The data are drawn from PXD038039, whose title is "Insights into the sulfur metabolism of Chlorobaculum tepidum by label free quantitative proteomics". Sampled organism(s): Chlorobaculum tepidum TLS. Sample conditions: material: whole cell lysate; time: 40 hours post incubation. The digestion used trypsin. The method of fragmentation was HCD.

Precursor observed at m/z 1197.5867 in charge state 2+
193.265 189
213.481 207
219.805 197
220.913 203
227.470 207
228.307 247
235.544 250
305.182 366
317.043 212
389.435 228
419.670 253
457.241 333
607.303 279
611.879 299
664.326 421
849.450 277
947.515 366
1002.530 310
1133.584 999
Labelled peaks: 305.182 -> y3, 607.303 -> y6, 664.326 -> y7, 947.515 -> y10, 457.241 -> b4
Sequence: LTQNLYNANYHDVAIGSSQGTK
Est. probability: 0.60
Measured neutral mass: 2393.159 Da